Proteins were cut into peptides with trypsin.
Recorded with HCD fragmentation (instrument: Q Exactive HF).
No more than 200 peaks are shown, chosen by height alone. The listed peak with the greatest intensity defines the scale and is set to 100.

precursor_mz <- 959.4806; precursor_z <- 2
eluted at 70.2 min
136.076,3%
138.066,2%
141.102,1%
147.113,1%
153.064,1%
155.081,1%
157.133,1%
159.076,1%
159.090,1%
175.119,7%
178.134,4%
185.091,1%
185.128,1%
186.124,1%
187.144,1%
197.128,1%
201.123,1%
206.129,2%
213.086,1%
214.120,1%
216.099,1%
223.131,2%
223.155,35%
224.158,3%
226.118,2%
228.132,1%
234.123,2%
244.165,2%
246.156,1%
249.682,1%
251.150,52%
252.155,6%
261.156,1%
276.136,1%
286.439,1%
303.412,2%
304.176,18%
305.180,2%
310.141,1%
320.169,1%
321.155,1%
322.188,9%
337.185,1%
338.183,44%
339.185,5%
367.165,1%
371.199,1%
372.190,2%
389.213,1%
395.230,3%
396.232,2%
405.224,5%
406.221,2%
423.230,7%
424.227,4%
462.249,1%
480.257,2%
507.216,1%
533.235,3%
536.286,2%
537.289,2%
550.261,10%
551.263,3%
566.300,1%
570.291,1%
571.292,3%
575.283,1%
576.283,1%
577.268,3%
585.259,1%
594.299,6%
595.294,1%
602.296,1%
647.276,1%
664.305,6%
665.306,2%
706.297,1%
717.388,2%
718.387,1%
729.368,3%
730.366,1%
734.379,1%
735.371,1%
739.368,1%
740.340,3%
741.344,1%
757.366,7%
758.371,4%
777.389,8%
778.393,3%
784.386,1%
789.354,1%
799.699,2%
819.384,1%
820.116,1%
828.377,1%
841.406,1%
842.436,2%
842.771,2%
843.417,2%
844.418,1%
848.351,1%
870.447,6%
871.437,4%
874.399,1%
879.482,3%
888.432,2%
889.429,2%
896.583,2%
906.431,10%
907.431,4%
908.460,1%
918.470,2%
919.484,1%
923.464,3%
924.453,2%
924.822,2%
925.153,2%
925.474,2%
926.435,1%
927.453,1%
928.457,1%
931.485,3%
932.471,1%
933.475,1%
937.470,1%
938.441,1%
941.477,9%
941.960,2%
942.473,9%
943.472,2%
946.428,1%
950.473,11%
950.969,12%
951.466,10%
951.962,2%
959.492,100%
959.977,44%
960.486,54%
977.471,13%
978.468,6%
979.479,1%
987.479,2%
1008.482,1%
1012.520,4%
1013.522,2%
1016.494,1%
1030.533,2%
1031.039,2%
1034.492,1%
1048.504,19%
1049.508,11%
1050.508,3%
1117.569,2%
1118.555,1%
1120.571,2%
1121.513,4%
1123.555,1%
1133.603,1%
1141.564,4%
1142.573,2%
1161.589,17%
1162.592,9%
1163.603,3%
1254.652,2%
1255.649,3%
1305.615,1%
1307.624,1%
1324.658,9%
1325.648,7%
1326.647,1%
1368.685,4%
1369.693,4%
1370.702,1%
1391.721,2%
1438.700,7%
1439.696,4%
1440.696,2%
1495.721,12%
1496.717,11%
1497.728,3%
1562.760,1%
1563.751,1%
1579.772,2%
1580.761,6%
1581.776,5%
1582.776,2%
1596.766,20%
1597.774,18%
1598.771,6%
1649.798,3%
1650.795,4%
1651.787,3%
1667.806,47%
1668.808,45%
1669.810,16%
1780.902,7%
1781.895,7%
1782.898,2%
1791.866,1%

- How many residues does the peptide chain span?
  A total of 17 residues.

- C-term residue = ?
  R (arginine).

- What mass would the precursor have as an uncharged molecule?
  It comes to 1916.947 Da, via (m/z − 1.00728) × 2.

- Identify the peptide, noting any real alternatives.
  HLATGNYLAAELNPDYR [99%]

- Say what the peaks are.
  immonium Y	136.08
internal LA-28	157.13
internal TG	159.08
y1	175.12
internal PD-28	185.09
internal LA	185.13
internal PD	213.09
a2	223.16
a2 iso1	224.16
internal LN	228.13
b2	251.15
b2 iso1	252.16
b3-18	304.18
b3-18 iso1	305.18
y2-18	320.17
y2-17	321.16
b3	322.19
y2	338.18
y2 iso1	339.19
b4-18	405.22
b4	423.23
b5-18	462.25
b5	480.26
y4-17	533.24
y4	550.26
y4 iso1	551.26
b11^2	571.29
b6-18	576.28
b6-17	577.27
b6	594.30
y5-17	647.28
y5	664.31
y5 iso1	665.31
a7	729.37
a7 iso1	730.37
b7-17	740.34
b7-17 iso1	741.34
b7	757.37
b7 iso1	758.37
y6	777.39
y6 iso1	778.39
b8	870.45
y7	906.43
y7 iso1	907.43
b9-18	923.46
b9-17	924.45
b9	941.48
b9 iso1	942.47
b9 iso2	943.47
precursor-18^2	950.47
precursor-18^2 iso1	950.97
precursor-18^2 iso2	951.47
precursor-18^2 iso3	951.96
y8	977.47
y8 iso1	978.47
y8 iso2	979.48
b10	1012.52
b10 iso1	1013.52
y9	1048.50
y9 iso1	1049.51
y9 iso2	1050.51
b11-18	1123.56
b11	1141.56
b11 iso1	1142.57
y10	1161.59
y10 iso1	1162.59
y10 iso2	1163.60
b12	1254.65
b12 iso1	1255.65
y11-17	1307.62
y11	1324.66
b13	1368.69
b13 iso1	1369.69
b13 iso2	1370.70
y12	1438.70
y12 iso1	1439.70
y12 iso2	1440.70
y13	1495.72
y13 iso1	1496.72
y13 iso2	1497.73
b15-18	1562.76
b15-17	1563.75
b15	1580.76
b15 iso1	1581.78
b15 iso2	1582.78
y14	1596.77
y14 iso1	1597.77
y14 iso2	1598.77
y15-18	1649.80
y15-18 iso1	1650.80
y15-18 iso2	1651.79
y15	1667.81
y15 iso1	1668.81
y15 iso2	1669.81
y16	1780.90
y16 iso1	1781.90
y16 iso2	1782.90

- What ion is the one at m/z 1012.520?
  For m/z 1012.520, the assignment is b10: the first 10 residues (HLATGNYLAA), charge 1+.

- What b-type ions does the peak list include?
  b2, b3, b4, b5, b6, b7, b8, b9, b10, b11, b12, b13 and b15.